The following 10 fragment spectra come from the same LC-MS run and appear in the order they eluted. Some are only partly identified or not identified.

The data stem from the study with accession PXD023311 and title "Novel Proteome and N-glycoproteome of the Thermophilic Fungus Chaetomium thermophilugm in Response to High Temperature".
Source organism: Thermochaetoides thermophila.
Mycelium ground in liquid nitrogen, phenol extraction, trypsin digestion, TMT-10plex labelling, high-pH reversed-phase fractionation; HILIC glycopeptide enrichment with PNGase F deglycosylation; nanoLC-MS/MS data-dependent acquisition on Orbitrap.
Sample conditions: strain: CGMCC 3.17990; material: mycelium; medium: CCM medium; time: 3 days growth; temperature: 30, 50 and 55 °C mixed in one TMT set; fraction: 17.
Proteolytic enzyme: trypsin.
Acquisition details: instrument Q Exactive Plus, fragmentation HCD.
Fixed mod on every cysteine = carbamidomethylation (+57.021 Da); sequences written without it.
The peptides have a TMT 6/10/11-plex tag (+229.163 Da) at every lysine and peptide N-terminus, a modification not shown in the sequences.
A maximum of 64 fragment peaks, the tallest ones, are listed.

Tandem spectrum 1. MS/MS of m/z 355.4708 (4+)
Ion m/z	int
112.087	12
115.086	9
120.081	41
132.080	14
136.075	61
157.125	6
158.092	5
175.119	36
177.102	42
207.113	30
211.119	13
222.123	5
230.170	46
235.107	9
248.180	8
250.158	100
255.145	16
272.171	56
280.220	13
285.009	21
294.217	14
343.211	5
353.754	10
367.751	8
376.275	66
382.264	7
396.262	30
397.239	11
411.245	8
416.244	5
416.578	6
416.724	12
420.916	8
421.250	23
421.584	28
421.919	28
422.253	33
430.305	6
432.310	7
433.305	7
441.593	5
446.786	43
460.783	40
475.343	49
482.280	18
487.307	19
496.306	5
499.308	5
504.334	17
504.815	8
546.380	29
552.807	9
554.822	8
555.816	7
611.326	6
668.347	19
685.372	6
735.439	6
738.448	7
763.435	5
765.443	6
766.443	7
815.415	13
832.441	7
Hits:
- KFGEARPR (confidence 99%)
Modifications: only the fixed ones
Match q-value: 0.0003
Assignments: 175.12 = y_1; 272.17 = y_2; 499.31 = y_4; 250.16 = y_4++; 685.37 = y_6; 832.44 = y_7; 416.72 = y_7++; 294.22 = b_1++; 367.75 = b_2++; 396.26 = b_3++; 460.78 = b_4++; 496.31 = b_5++; 158.09 = y_1-NH3; 255.15 = y_2-NH3; 411.25 = y_3-NH3; 482.28 = y_4-NH3; 611.33 = y_5-NH3; 668.35 = y_6-NH3; 815.42 = y_7-NH3; 112.09 = R-NH3 immonium; 120.08 = F immonium; 230.17 = tag ion

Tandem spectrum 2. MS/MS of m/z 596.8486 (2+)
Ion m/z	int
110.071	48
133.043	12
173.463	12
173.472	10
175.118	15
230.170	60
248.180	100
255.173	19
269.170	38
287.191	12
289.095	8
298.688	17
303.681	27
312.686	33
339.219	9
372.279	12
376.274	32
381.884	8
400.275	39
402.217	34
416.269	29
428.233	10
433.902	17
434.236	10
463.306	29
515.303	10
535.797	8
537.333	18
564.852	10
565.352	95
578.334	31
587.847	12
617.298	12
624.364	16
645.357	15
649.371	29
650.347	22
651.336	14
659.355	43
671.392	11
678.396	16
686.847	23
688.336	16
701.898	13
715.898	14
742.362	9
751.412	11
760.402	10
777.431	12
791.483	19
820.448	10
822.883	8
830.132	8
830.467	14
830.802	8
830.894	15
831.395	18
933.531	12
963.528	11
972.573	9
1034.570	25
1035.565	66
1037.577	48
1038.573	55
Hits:
- GDISGSAK (confidence 90%)
Modifications: only the fixed ones
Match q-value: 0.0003
Assignments: 376.27 = y_1; 678.40 = y_5; 791.48 = y_6; 287.19 = b_1; 402.22 = b_2; 515.30 = b_3; 659.36 = b_5; 587.85 = parent-H2O++; 230.17 = tag ion

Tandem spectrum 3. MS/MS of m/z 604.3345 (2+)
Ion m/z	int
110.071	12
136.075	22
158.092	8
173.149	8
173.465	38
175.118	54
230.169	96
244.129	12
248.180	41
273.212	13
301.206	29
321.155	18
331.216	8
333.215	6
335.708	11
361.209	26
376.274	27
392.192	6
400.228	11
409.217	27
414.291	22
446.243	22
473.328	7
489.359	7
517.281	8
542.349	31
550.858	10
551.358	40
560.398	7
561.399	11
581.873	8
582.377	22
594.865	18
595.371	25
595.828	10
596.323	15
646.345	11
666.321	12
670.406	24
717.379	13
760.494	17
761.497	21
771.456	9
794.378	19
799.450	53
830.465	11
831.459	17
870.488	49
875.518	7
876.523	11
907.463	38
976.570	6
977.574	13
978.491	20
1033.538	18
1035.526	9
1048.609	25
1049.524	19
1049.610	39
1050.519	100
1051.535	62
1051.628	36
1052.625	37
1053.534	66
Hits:
- ALQQEAYR (confidence 99%)
Modifications: only the fixed ones
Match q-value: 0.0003
Assignments: 175.12 = y_1; 409.22 = y_3; 666.32 = y_5; 794.38 = y_6; 907.46 = y_7; 301.21 = b_1; 414.29 = b_2; 542.35 = b_3; 670.41 = b_4; 799.45 = b_5; 870.49 = b_6; 158.09 = y_1-NH3; 321.16 = y_2-NH3; 392.19 = y_3-NH3; 273.21 = a_1; 771.46 = a_5; 136.08 = Y immonium; 230.17 = tag ion

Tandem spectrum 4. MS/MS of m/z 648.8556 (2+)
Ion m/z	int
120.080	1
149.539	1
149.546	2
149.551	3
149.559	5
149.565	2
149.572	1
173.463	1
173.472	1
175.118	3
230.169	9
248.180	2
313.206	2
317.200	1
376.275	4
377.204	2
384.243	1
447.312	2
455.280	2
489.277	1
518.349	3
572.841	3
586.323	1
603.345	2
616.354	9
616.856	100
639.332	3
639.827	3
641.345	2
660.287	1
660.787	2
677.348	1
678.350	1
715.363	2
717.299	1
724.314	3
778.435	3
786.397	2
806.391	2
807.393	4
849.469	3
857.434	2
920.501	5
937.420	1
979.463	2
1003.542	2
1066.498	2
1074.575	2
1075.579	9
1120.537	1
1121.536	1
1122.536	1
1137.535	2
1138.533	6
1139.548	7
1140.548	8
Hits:
- M(+15.99)AAMEAAK (confidence 90%)
Modifications: oxidation on M1
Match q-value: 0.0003
Assignments: 376.28 = y_1; 447.31 = y_2; 518.35 = y_3; 778.44 = y_5; 849.47 = y_6; 920.50 = y_7; 377.20 = b_1; 384.24 = b_2-CH4SO; 455.28 = b_3-CH4SO; 586.32 = b_4-CH4SO; 715.36 = b_5-CH4SO; 786.40 = b_6-CH4SO; 857.43 = b_7-CH4SO; 616.86 = parent-CH4SO++; 230.17 = tag ion

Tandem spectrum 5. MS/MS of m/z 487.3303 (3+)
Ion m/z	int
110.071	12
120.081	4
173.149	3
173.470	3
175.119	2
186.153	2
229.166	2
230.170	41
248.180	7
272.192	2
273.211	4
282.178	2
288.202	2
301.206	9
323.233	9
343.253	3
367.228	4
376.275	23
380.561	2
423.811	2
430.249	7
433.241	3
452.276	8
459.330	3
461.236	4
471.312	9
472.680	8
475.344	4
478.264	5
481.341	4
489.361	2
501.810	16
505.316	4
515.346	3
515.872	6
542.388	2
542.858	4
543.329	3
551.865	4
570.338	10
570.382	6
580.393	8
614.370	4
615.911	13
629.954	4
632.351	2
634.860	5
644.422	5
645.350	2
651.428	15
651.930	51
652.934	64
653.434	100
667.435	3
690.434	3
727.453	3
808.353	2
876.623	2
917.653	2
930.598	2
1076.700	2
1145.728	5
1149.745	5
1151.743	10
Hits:
- AEIALKK (confidence 65%)
- AELAKLK (confidence 25%)
Different peptides fit this precursor.
Assignments (top candidate): 376.28 = y_1; 423.81 = y_3++; 917.65 = y_4; 459.33 = y_4++; 515.87 = y_5++; 580.39 = y_6++; 301.21 = b_1; 430.25 = b_2; 543.33 = b_3; 614.37 = b_4; 727.45 = b_5; 542.86 = b_6++; 273.21 = a_1; 230.17 = tag ion

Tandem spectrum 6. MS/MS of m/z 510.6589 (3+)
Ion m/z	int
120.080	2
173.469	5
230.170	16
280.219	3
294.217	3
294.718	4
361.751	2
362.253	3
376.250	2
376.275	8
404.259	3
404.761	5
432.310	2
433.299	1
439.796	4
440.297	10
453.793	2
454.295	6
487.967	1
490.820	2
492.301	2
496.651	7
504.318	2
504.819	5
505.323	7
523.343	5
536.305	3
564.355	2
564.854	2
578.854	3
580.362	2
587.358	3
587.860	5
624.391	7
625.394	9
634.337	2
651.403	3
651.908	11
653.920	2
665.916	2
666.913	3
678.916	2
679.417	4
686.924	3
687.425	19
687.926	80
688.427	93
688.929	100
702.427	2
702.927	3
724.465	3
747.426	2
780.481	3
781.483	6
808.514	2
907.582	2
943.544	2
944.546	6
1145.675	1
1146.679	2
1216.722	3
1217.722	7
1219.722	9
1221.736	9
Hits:
- KYGVTFK (confidence 90%)
Modifications: only the fixed ones
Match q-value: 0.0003
Assignments: 376.28 = y_1; 523.34 = y_2; 624.39 = y_3; 780.48 = y_5; 943.54 = y_6; 294.22 = b_1++; 404.26 = b_3++; 453.79 = b_4++; 504.32 = b_5++; 120.08 = F immonium; 230.17 = tag ion

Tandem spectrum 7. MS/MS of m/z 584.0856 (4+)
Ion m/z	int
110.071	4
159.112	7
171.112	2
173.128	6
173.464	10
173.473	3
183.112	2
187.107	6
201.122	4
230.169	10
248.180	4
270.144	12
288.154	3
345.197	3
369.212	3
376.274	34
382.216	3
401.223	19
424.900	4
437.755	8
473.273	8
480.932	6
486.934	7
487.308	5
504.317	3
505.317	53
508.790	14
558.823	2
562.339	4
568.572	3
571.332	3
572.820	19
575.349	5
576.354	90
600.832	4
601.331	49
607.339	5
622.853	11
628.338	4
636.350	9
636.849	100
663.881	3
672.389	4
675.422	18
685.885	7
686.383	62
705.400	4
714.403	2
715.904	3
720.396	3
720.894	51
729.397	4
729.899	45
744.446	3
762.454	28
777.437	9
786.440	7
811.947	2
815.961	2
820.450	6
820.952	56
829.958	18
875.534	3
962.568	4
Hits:
- DGKDAAQGAVSLSVAEK (confidence 99%)
Modifications: only the fixed ones
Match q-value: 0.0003
Assignments: 376.27 = y_1; 505.32 = y_2; 576.35 = y_3; 675.42 = y_4; 762.45 = y_5; 875.53 = y_6; 962.57 = y_7; 345.20 = b_1; 437.76 = b_4++; 473.27 = b_5++; 508.79 = b_6++; 572.82 = b_7++; 601.33 = b_8++; 636.85 = b_9++; 686.38 = b_10++; 729.90 = b_11++; 786.44 = b_12++; 829.96 = b_13++; 487.31 = y_2-H2O; 744.45 = y_5-H2O; 628.34 = b_9-NH3++; 720.89 = b_11-H2O++; 777.44 = b_12-H2O++; 820.95 = b_13-H2O++; 159.11 = int VS-CO; 171.11 = int AV; 173.13 = int SL-CO; 183.11 = int SL-H2O; 187.11 = int VS; 201.12 = int SL; 270.14 = int SLS-H2O; 288.15 = int SLS; 230.17 = tag ion

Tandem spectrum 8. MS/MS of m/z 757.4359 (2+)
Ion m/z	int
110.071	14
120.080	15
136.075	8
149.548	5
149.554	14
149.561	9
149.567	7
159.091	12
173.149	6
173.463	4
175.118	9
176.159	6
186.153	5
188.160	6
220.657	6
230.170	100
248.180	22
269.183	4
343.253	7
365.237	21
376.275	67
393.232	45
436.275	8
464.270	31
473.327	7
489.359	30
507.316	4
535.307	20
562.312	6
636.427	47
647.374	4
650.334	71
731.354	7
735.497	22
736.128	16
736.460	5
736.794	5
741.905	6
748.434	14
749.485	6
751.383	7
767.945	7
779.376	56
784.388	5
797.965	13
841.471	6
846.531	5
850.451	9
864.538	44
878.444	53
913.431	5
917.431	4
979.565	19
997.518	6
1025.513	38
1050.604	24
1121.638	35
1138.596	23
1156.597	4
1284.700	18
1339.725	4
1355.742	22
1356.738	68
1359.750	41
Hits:
- YAADEVFLK (confidence 99%)
Modifications: only the fixed ones
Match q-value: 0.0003
Assignments: 376.28 = y_1; 489.36 = y_2; 636.43 = y_3; 735.50 = y_4; 864.54 = y_5; 979.57 = y_6; 1050.60 = y_7; 1121.64 = y_8; 393.23 = b_1; 464.27 = b_2; 535.31 = b_3; 650.33 = b_4; 779.38 = b_5; 878.44 = b_6; 1025.51 = b_7; 1138.60 = b_8; 846.53 = y_5-H2O; 365.24 = a_1; 436.28 = a_2; 507.32 = a_3; 751.38 = a_5; 850.45 = a_6; 997.52 = a_7; 748.43 = parent-H2O++; 120.08 = F immonium; 136.08 = Y immonium; 230.17 = tag ion

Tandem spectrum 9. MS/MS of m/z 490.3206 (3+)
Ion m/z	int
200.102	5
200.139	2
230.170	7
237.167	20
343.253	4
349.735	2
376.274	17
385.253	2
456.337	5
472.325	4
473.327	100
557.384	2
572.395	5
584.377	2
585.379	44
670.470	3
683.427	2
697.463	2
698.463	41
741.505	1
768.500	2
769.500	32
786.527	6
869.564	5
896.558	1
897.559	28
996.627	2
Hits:
- LLEIAQVPK (confidence 99%)
Modifications: only the fixed ones
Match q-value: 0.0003
Assignments: 376.27 = y_1; 473.33 = y_2; 237.17 = y_2++; 572.40 = y_3; 343.25 = b_1; 456.34 = b_2; 585.38 = b_3; 698.46 = b_4; 769.50 = b_5; 897.56 = b_6; 996.63 = b_7; 683.43 = y_4-NH3; 557.38 = a_3; 670.47 = a_4; 741.51 = a_5; 869.56 = a_6; 200.10 = int AQ; 230.17 = tag ion

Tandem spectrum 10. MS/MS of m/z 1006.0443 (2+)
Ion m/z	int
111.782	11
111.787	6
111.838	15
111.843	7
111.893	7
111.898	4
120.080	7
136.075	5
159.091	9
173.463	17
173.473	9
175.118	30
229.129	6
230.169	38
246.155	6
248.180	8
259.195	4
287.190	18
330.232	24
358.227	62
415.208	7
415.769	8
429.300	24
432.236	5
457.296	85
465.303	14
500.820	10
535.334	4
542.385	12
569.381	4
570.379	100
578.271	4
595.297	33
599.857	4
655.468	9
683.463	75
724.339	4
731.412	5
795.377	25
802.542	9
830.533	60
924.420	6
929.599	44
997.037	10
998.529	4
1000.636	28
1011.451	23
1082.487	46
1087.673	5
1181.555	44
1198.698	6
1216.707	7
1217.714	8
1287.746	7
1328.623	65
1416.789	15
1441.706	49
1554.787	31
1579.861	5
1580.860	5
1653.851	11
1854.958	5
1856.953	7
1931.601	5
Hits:
- GAVLLFVASEAEYWAR (confidence 99%)
Modifications: only the fixed ones
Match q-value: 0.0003
Assignments: 175.12 = y_1; 246.16 = y_2; 432.24 = y_3; 595.30 = y_4; 724.34 = y_5; 795.38 = y_6; 924.42 = y_7; 1011.45 = y_8; 1082.49 = y_9; 1181.56 = y_10; 1328.62 = y_11; 1441.71 = y_12; 1554.79 = y_13; 1653.85 = y_14; 287.19 = b_1; 358.23 = b_2; 457.30 = b_3; 570.38 = b_4; 683.46 = b_5; 830.53 = b_6; 929.60 = b_7; 1000.64 = b_8; 1087.67 = b_9; 1216.71 = b_10; 1287.75 = b_11; 1416.79 = b_12; 1579.86 = b_13; 229.13 = y_2-NH3; 415.21 = y_3-NH3; 578.27 = y_4-NH3; 1198.70 = b_10-H2O; 259.20 = a_1; 330.23 = a_2; 429.30 = a_3; 542.39 = a_4; 655.47 = a_5; 802.54 = a_6; 997.04 = parent-H2O++; 120.08 = F immonium; 136.08 = Y immonium; 159.09 = W immonium; 230.17 = tag ion; 1217.71 = b_10 M+1; 1580.86 = b_13 M+1